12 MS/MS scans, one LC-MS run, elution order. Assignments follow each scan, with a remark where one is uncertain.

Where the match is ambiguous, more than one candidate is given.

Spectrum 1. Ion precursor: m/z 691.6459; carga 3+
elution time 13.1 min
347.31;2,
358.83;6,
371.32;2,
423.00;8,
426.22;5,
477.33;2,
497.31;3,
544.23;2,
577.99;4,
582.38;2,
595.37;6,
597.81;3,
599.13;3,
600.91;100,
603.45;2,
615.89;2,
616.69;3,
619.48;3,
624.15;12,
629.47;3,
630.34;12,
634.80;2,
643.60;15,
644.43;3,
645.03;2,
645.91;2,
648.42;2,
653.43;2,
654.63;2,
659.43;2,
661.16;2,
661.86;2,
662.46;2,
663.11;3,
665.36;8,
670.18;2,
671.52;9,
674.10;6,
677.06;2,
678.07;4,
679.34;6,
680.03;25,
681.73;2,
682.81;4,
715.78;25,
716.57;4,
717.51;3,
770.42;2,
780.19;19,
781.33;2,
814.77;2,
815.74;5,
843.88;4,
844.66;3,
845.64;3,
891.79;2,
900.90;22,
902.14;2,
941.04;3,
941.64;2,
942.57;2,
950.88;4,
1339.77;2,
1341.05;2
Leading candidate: EGSP(+15.99)GAEGSP(+15.99)GRDGAP(+15.99)GAKGDR [0.35]; or another sequence or form [0.65]
Labelled peaks:
y19+++	600.91
y15++	715.78
y19++	900.90
y16++	780.19
y13++	643.60
y9++	423.00
b15++	679.34
y7++	358.83
b5-H2O	426.22
y17++	815.74
b6-H2O	497.31
y3	347.31

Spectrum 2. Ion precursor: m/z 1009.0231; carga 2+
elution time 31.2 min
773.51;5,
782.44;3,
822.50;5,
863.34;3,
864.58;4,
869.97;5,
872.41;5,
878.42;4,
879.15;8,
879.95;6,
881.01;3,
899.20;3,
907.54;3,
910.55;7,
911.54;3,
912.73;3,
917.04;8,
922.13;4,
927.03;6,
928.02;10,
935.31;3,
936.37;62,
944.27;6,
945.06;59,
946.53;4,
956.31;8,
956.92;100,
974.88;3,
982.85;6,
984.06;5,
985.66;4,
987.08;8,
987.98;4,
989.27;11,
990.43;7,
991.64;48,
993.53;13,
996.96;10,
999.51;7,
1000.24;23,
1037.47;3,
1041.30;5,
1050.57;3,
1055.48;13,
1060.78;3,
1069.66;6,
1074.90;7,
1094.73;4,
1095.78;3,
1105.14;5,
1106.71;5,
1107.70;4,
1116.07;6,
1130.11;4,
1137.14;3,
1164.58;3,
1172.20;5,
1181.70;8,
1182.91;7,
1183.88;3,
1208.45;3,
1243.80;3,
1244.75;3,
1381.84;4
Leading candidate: KGSSFQ(+0.98)TVSALHRENLNK [0.45]; or KGSSFQTVSALHRENLNK via the M+1 peak [0.10]; or KGSSFQTVSALHRENLN(+0.98)K [0.10]; or KGSSFQTVSALHREN(+0.98)LNK [0.05]; or another sequence or form [0.30]
Labelled peaks, taking the likeliest candidate:
b17++ or y17-H2O++	936.37
y17++	945.06
prec-H2O++	1000.24
b16++	879.15
y10	1181.70
y7	910.55
y6	773.51
y12	1381.84
y9	1094.73
b12	1244.75
y9 isotope	1095.78
y7 isotope	911.54

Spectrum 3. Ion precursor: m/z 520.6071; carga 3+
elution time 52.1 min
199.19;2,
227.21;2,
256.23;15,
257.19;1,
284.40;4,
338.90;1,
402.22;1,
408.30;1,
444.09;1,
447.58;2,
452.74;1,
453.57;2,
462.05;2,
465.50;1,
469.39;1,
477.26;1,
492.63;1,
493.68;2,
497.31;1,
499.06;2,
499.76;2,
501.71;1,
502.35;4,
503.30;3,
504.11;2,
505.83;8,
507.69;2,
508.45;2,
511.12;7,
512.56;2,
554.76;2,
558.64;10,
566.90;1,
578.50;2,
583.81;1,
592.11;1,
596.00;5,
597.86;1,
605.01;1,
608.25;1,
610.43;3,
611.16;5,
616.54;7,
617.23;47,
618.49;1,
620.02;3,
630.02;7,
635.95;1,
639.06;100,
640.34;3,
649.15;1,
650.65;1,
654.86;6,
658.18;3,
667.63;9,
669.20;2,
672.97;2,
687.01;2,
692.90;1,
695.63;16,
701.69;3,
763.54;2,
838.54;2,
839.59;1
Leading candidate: unknown

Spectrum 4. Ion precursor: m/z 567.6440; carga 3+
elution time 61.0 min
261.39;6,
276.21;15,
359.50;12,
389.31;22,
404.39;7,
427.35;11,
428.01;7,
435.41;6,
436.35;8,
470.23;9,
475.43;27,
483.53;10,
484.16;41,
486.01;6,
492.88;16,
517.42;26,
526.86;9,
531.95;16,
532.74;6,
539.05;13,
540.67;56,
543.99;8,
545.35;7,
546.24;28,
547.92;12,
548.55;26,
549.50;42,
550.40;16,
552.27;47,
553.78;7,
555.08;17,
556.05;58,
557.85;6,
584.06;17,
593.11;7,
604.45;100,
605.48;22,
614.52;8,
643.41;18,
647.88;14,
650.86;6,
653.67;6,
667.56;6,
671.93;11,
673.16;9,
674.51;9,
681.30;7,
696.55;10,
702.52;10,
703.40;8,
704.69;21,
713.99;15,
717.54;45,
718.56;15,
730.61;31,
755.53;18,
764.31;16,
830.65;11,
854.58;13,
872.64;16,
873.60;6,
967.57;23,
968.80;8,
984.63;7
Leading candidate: QLDEK(+57.02)EALISQLTR [0.30]; or QLDEKE(+57.02)ALISQLTR [0.30]; or QLDE(+57.02)KEALISQLTR [0.05]; or another sequence or form [0.35]
Positional isomers that this scan does not fully resolve.
Labelled peaks, taking the likeliest candidate:
y5	604.45
b9-H2O++	540.67
y6	717.54
b9++	549.50
y12++	730.61
y4	517.42
y3	389.31
y5 isotope	605.48
b12-H2O++	704.69
b10-H2O++	584.06
b13++	764.31
b8++	492.88
y2	276.21
y6 isotope	718.56
y6++	359.50
b7-H2O++	427.35
y7	830.65
b7++	436.35
b10++	593.11
b8	984.63

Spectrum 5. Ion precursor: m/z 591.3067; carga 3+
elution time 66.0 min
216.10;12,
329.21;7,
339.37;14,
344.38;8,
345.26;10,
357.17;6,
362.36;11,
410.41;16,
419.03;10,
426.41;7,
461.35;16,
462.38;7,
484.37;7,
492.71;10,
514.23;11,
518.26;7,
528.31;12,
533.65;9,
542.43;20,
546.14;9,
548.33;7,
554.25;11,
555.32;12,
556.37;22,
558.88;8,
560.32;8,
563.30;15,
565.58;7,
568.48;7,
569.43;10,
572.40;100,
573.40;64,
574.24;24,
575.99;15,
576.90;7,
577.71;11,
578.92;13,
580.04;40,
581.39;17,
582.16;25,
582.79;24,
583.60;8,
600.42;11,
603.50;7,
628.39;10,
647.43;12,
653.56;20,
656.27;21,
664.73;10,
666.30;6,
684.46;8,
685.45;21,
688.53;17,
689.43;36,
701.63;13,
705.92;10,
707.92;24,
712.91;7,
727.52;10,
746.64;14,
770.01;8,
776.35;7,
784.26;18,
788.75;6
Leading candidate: (+57.02)-NKTFLC(+57.02)YVVEVQSK [0.45]; or NK(+57.02)TFLC(+57.02)YVVEVQSK [0.25]; or another sequence or form [0.30]
Positional isomers that this scan does not fully resolve.
Labelled peaks, taking the likeliest candidate:
y5-H2O	572.40
y6	689.43
y9++	556.37
b10++	656.27
b8++	542.43
y4	461.35
y2-H2O	216.10
y3	362.36
b11++	705.92
y6++ or y3-NH3	345.26
b7++	492.71
b12++	770.01
b4	548.33

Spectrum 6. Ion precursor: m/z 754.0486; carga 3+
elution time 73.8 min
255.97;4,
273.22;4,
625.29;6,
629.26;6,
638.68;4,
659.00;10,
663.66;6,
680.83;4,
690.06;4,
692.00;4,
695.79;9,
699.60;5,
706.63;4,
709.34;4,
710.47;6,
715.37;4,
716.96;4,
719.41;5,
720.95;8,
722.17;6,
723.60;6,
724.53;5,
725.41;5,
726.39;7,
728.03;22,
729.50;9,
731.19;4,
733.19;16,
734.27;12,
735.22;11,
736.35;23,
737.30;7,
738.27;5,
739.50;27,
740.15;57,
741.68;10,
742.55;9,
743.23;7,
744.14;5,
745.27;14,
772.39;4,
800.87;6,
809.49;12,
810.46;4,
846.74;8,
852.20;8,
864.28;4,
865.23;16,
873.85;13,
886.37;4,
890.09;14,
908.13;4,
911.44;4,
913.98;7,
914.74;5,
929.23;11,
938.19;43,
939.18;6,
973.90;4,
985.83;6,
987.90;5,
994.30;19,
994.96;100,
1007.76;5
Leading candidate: TK(+43.01)LEQQVDDLEGSLEQEKK [0.75]; or (+43.01)-TKLEQQVDDLEGSLEQEKK [0.15]
Positional isomers that this scan does not fully resolve.
Labelled peaks, taking the likeliest candidate:
y17++	994.96
y16++	938.19
y13-H2O++	736.35
b15++	865.23
y13++	745.27
y15++	873.85
y14++	809.49
b16++ or y16-H2O++	929.23
y12++	695.79
b5-H2O	625.29
b2	273.22

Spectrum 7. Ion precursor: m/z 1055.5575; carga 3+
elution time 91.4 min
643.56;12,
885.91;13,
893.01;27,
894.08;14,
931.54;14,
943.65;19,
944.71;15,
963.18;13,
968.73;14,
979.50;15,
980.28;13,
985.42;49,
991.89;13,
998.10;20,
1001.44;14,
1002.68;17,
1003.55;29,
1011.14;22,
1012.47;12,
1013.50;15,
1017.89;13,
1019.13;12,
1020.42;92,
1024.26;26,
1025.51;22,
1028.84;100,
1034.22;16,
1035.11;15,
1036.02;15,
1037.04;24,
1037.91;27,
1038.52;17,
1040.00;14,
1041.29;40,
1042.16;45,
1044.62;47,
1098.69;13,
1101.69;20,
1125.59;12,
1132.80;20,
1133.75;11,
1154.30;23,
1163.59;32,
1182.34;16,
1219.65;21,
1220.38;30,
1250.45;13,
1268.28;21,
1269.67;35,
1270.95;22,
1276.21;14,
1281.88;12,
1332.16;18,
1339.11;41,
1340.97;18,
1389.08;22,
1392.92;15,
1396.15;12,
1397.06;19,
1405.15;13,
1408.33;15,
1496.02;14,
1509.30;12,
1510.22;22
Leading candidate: none found

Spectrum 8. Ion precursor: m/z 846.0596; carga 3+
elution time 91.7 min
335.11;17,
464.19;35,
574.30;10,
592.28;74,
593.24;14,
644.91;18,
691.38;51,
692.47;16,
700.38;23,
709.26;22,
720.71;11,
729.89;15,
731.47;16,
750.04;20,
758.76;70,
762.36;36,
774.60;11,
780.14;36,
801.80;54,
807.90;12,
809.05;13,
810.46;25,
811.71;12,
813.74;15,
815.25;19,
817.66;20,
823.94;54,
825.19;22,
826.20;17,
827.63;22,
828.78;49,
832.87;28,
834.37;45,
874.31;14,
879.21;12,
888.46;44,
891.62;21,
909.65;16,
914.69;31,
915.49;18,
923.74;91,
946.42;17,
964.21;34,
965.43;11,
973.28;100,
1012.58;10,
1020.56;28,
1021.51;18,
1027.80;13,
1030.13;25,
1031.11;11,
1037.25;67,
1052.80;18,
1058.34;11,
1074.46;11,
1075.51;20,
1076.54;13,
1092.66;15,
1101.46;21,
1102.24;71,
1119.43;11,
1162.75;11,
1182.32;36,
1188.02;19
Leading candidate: K(+57.02)MDADLSQLQTEVEEAVQEC(+57.02)R [0.20]; or (+57.02)-KMDADLSQLQTEVEEAVQEC(+57.02)R [0.15]; or KMD(+57.02)ADLSQLQTEVEEAVQEC(+57.02)R [0.10]; or KM(+57.02)DADLSQLQTEVEEAVQEC(+57.02)R [0.10]; or another sequence or form [0.45]
Positional isomers that this scan does not fully resolve.
Labelled peaks, taking the likeliest candidate:
b17++	973.28
b16++	923.74
y4	592.28
b13++	758.76
b18++	1037.25
y5	691.38
y6	762.36
y3	464.19
b17-H2O++	964.21
b16-H2O++	914.69
y8	1020.56
b12-H2O++	700.38
b13-H2O++	750.04
b11++	644.91
y8 isotope	1021.51
b8	946.42
y2	335.11
y5 isotope	692.47
b19-H2O++	1092.66
y4 isotope	593.24
y9	1119.43
y4-H2O	574.30

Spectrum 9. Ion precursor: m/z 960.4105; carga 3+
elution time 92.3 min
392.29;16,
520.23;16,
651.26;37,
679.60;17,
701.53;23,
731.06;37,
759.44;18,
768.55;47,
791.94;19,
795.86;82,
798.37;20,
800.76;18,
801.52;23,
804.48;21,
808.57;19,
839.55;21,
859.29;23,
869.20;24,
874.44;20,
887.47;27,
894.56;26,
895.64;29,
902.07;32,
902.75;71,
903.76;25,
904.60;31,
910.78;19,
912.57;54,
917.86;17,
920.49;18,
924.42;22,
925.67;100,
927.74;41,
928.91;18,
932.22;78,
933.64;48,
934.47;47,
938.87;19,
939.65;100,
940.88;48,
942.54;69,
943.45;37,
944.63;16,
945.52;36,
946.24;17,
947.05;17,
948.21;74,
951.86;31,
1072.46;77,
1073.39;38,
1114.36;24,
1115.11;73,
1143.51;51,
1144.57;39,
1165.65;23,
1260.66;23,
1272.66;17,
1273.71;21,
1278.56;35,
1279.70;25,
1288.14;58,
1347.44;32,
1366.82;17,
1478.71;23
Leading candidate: GTGGDSGPEEDYLSLGAEAC(+57.02)NFMQSSAK via the M+1 peak [0.90]
Cleavages seen: 14 of 27
Labelled peaks:
y9	1072.46
y8	912.57
y10	1143.51
b16++	768.55
y10 isotope	1144.57
y9 isotope	1073.39
b15-H2O++	731.06
y6	651.26
b13	1278.56
b10	887.47
b13 isotope	1279.70
b22++	1114.36
b18-H2O++ or a10	859.29
b15	1478.71
y7	798.37
y15-H2O++	791.94
y17++	938.87
b16-H2O++	759.44
y15++	800.76
y11	1272.66
b27++	1366.82
y4	392.29
y5	520.23

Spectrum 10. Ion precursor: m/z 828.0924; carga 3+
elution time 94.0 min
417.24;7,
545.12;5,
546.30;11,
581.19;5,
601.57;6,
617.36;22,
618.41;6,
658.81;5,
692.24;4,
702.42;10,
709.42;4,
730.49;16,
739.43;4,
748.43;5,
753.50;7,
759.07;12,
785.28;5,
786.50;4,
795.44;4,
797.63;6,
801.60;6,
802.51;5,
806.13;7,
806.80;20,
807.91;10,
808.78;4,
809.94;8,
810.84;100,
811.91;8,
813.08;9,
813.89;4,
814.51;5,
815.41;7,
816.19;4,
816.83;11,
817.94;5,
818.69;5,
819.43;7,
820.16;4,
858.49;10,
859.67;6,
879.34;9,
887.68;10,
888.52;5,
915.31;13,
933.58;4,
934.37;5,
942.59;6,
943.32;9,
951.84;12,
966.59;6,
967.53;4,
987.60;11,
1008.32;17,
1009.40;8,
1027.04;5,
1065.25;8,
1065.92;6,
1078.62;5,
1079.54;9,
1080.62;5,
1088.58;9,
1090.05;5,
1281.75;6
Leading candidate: (-18.01)-ENKNLQQEISDLTEQIAEGGKR [0.70]; or another sequence or form [0.30]
Labelled peaks:
y6	617.36
y18++	1008.32
y7	730.49
y17++	951.84
y14++	759.07
y5	546.30
y9	987.60
y8	858.49
y13++	702.42
y16++	887.68
b14++	813.08
b9	1079.54
y10	1088.58
y19++	1065.25
y4	417.24
b7-H2O	819.43
b8	966.59
y6 isotope	618.41
b11	1281.75
y8 isotope	859.67
y11++	601.57
y12++	658.81
b13++	748.43
b9 isotope	1080.62
b6	709.42
b8 isotope	967.53
b16++	933.58

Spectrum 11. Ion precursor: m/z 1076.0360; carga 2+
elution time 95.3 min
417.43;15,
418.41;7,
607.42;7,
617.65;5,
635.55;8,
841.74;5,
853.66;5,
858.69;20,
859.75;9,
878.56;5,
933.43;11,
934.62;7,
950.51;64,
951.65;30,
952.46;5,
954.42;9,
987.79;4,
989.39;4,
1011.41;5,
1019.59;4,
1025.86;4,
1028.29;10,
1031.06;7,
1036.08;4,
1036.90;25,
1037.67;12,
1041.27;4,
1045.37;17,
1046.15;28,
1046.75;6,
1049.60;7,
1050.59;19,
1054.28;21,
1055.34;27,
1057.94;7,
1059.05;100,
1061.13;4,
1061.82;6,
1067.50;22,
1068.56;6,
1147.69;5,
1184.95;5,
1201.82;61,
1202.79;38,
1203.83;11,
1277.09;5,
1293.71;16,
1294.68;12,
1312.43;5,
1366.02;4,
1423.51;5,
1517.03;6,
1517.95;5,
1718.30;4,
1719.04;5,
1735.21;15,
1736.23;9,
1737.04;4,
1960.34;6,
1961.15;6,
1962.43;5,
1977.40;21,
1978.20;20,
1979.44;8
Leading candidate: NLQQEISDLTEQIAEGGKR + a sodium ion in place of a proton (+21.982 Da) (site open) [0.40]; or another sequence or form [0.60]
Labelled peaks:
b8	950.51
y11	1201.82
y11 isotope	1202.79
b8 isotope	951.65
prec-H2O++	1067.50
y8	858.69
b11	1293.71
b15	1735.21
y4	417.43
b11 isotope	1294.68
b8-NH3	933.43
b15 isotope	1736.23
y8 isotope	859.75
b5	635.55
b8-NH3 isotope	934.62
a5	607.42
b9-NH3	1046.75
y8-NH3	841.74
b10-NH3	1147.69
y9	987.79

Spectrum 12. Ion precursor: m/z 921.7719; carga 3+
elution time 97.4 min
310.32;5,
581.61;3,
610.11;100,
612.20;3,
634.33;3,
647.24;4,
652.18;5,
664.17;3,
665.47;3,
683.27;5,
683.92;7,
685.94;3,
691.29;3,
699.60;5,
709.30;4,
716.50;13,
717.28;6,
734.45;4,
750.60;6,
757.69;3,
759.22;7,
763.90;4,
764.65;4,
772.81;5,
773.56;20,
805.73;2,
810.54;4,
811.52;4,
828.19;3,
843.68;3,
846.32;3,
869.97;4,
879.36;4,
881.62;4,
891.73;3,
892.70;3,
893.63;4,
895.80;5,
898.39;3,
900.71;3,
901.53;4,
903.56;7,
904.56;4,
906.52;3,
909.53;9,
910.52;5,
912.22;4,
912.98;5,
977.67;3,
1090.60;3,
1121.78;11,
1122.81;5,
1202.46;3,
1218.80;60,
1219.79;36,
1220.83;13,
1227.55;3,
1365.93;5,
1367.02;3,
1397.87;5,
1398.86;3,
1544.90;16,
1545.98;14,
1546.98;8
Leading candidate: FSKEEIDQMFAAFPPDVTGNLDYK via the M+1 peak [0.85]; or another sequence or form [0.15]
Cleavages seen: 10 of 23
Labelled peaks:
y11++	610.11
y11	1218.80
y11 isotope	1219.79
b13	1544.90
b13 isotope	1545.98
b6-H2O	716.50
y10	1121.78
y8	909.53
y12	1365.93
b12	1397.87
y10 isotope	1122.81
b12++	699.60
y8 isotope	910.52
y2	310.32
y7	810.54
y16++	893.63
b6	734.45
b8	977.67
y8-H2O	891.73
y15++	828.19
b11++	664.17
b12 isotope	1398.86
y12 isotope	1367.02
b9-H2O	1090.60

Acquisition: Organism of origin: Mus musculus. Soleus muscle proteins, apparently split into soluble and insoluble fractions, tryptic digestion, LC-MS/MS data-dependent acquisition on LTQ Orbitrap Elite; Mascot search against UniProt, 1% FDR; label-free quantification in Progenesis. The digesting enzyme was trypsin. MS/MS on LTQ Orbitrap Elite, fragmentation by CID. Low-resolution MS/MS; allow 0.5 m/z on fragment masses.